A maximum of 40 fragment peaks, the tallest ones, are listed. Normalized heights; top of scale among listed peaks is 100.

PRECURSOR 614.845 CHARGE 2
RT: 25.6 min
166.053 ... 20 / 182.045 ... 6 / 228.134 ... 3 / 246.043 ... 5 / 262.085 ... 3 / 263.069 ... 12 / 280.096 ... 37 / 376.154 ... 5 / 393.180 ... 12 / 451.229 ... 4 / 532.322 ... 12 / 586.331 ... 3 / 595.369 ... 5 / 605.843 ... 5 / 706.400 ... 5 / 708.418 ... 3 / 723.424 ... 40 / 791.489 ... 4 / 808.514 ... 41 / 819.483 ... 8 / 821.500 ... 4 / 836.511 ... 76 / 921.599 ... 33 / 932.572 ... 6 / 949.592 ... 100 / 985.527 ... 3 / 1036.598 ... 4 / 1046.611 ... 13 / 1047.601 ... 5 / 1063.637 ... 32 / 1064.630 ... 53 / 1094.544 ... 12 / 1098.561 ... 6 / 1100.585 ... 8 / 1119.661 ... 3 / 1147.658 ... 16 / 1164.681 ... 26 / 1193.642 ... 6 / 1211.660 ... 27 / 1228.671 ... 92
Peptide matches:
#1 KPRNVQILNM[Oxidation]: 99%
Modifications: oxidation on M10
Elemental formula: C52H93N17O15S
Calculated mass: 1227.6758 Da
Bond coverage: 6 of 9
Protein: Mitochondrial import inner membrane translocase subunit Tim23 (TIMM23, O14925)
Residues: 110-119
Precursor neutral mass: 1227.675 Da
Order taken from the database: P2-V5
Matched peaks:
949.59,b8
836.51,b7
808.51,a7
723.42,b6
280.10,y2
921.60,a8
1063.64,b9
166.05,y1
1046.61,b9-17
532.32,b9^2
263.07,y2-17
393.18,y3
1100.59,y9
819.48,b7-17
932.57,b8-17
595.37,b5
706.40,b6-17
376.15,y3-17
605.84,precursor-18^2
262.09,y2-18
708.42,int(PRNVQI)
228.13,int(VQ)

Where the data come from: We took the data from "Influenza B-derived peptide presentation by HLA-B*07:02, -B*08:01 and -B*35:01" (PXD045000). The sample was prepared from Homo sapiens. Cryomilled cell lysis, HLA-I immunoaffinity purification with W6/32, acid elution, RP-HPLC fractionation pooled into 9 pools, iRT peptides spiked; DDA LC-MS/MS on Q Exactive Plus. Sample conditions: strain: C1R.B*07:02; material: B-lymphoblastoid cells; genotype: transfected with HLA-B*07:02; treatment: uninfected; extract: HLA class I peptides immunopurified with W6/32 antibody; fraction: pool 8. Undigested sample; no protease applied.